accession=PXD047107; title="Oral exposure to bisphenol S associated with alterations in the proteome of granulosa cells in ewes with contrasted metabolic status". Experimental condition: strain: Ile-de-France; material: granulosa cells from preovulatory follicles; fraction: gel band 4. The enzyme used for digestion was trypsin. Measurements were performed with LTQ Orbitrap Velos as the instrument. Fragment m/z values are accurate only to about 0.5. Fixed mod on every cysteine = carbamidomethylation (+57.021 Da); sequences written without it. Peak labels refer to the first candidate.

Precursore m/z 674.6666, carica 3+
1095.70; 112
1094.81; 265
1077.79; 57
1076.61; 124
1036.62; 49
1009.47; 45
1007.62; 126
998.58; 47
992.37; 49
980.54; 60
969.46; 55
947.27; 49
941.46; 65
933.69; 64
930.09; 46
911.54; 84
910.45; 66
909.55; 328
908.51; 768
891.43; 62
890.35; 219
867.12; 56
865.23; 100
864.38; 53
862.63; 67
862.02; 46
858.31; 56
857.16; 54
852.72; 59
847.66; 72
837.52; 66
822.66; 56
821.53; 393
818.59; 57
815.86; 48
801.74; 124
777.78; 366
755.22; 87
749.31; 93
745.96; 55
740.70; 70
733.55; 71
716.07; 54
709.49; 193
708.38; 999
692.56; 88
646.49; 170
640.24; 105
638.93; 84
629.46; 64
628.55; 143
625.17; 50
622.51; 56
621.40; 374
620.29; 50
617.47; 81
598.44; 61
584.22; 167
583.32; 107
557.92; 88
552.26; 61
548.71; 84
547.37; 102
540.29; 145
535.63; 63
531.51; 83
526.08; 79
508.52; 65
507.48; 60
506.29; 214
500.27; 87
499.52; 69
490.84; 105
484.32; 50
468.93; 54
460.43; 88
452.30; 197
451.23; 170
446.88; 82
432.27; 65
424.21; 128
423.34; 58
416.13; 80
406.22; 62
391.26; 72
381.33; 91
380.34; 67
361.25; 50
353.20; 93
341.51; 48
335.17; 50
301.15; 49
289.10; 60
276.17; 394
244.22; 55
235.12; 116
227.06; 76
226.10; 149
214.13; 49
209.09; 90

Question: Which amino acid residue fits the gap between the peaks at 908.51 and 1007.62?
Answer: The gap is 99.11, which matches valine (V), residue mass 99.07.

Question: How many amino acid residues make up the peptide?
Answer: It has 19 residues.

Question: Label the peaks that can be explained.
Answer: 276.17 y2; 506.29 y4; 621.40 y5; 708.38 y6; 821.53 y7; 908.51 y8; 1007.62 y9; 777.78 y14(2+); 890.35 y17(2+); 244.22 b2; 301.15 b3; 508.52 b10(2+); 557.92 b11(2+); 540.29 b16(3+); 583.32 b17(3+); 1076.61 y10-H2O; 451.23 b5-H2O; 452.30 b5-NH3; 911.54 b9-NH3; 692.56 b14-H2O(2+); 865.23 b17-H2O(2+); 507.48 y4+i; 622.51 y5+i; 709.49 y6+i; 822.66 y7+i; 909.55 y8+i; 1077.79 y10-H2O+i

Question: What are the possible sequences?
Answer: QDGPAPKPHSVSLSDTETR 99%